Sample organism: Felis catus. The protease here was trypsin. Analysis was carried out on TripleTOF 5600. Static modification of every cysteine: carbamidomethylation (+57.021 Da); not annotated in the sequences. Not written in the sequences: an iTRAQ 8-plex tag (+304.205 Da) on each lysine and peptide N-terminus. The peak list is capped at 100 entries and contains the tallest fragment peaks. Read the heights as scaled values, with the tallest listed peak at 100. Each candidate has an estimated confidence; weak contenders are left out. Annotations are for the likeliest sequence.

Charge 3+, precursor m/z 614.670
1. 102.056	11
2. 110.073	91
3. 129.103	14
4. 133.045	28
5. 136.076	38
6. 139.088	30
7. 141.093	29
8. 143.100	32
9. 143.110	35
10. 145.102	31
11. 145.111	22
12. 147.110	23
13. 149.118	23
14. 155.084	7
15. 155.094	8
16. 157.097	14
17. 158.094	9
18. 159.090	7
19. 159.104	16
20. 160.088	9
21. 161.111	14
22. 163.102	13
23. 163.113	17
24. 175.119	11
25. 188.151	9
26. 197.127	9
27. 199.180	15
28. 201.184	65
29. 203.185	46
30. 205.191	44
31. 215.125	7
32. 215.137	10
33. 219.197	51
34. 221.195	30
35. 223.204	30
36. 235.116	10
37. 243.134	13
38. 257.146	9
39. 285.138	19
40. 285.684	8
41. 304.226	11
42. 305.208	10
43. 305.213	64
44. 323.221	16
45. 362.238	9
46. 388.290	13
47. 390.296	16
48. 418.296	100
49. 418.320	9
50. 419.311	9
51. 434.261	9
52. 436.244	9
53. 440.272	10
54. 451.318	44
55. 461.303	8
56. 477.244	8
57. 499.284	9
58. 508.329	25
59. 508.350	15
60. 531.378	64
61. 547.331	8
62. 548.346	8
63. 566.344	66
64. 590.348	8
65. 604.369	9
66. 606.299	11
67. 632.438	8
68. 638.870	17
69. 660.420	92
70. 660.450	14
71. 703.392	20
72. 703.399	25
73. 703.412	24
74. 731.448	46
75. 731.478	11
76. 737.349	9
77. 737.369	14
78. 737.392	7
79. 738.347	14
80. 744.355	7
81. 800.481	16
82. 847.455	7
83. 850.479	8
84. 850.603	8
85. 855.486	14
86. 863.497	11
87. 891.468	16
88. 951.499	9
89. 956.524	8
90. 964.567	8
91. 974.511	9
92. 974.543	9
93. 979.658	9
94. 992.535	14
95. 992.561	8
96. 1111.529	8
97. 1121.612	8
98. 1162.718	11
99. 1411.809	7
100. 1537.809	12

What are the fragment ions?
102.056	imm(E)
110.073	imm(H)
305.213	cleaved tag
390.296	a1
418.296	b1
531.378	b2
566.344	y2
660.420	b3
703.399	y3
731.448	b4
850.479	y4
992.535	b6
1111.529	y6

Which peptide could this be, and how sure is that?
* LLEACTFHKD (99%)

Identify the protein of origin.
Serotransferrin (TF, A0ABI7XZV6), residues 699 to 708.

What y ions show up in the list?
y2, y3, y4 and y6.

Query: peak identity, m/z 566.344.
mz=566.344; ion=y2; description=the last 2 residues (KD), charge 1+

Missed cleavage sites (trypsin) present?
The peptide has 1, after K9.